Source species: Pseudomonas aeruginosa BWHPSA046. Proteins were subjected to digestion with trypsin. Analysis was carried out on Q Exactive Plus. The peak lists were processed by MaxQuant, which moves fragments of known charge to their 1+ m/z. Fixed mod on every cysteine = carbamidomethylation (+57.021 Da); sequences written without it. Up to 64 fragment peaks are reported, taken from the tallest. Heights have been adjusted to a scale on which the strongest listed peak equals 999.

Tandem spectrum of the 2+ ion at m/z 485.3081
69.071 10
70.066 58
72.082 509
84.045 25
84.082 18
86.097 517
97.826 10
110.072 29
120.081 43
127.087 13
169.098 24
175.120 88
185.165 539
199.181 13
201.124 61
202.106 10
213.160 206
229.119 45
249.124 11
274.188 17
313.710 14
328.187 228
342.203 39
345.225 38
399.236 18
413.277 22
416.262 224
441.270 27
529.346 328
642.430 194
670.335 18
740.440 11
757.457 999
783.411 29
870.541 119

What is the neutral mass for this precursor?
In daltons, 968.602, from (m/z − 1.00728) × 2.

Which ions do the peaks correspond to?
175.120 y(1) +R
274.188 y(2) +V
345.225 y(3) +A
416.262 y(4) +A
529.346 y(5) +I
642.430 y(6) +I
757.457 y(7) +D
870.541 y(8) +L
213.160 b(2) +VL
328.187 b(3) +D
441.270 b(4) +I
399.236 y(4)-NH3
185.165 a(2)
413.277 a(4)
201.124 int(LD-CO)
229.119 int(LD)
342.203 int(LDI)
72.082 imm. V
86.097 imm. L/I

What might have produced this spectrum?
VLDIIAAVR
Reliability: confident, 99%

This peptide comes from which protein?
Histidinol dehydrogenase (hisD, Q9HVW9), residues 39 to 47.

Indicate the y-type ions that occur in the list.
y1, y2, y3, y4, y5, y6, y7 and y8.